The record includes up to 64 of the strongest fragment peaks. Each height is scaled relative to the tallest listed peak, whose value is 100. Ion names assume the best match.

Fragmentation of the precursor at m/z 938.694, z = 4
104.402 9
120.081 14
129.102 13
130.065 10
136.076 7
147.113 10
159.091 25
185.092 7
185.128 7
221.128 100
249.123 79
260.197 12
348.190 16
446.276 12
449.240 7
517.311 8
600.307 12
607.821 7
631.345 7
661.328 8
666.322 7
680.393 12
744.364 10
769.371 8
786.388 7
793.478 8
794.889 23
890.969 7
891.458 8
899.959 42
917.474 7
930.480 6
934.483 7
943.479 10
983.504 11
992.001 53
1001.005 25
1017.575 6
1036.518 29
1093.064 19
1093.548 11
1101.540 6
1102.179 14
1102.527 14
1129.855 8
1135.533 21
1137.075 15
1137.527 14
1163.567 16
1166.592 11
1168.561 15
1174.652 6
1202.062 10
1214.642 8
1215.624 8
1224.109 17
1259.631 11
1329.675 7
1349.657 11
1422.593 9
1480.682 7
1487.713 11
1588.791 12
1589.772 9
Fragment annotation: {"y1": 147.113, "y2": 260.197, "y3": 446.276, "y4": 517.311, "y10": 1214.642, "y10(2+)": 607.821, "y11": 1329.675, "y13": 1487.713, "y13(2+)": 744.364, "y14": 1588.791, "y14(2+)": 794.889, "y16(2+)": 899.959, "y16(3+)": 600.307, "y17(2+)": 943.479, "y18(2+)": 992.001, "y22(2+)": 1202.062, "y30(3+)": 1135.533, "y31(3+)": 1168.561, "b2": 249.123, "b3": 348.190, "b4": 449.240, "b10": 1163.567, "b11": 1349.657, "b12": 1480.682, "b13(2+)": 769.371, "y1-H2O": 129.102, "y14-NH3(2+)": 786.388, "y16-H2O(2+)": 890.969, "y16-NH3(2+)": 891.458, "y17-H2O(2+)": 934.483, "y18-NH3(2+)": 983.504, "b11-H2O(2+)": 666.322, "a2": 221.128, "int. PS": 185.092, "int. LA": 185.128, "imm F": 120.081, "imm W": 159.091}
Likeliest peptide: TFVTDELNRSWMGCEPSPITGTDGNHEFLAWLK (99%)
Cleavages seen: 18 of 32
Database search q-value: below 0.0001
Species: Akkermansia muciniphila
Neutral mass: 3750.747 Da
Stretches of unproven order: T1-F2, D5-S10, C14-E15, P18-I19, G21-T22, G24-L29

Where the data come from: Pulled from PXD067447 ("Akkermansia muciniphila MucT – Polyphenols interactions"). organism=Akkermansia muciniphila ATCC BAA-835. Experimental condition: strain: MucT (ATCC BAA-835); material: cells; medium: basal medium; treatment: vehicle control; time: 12 h. Digestion: trypsin. The peptide ions were fragmented by HCD; the mass spectrometer was Orbitrap Exploris 480.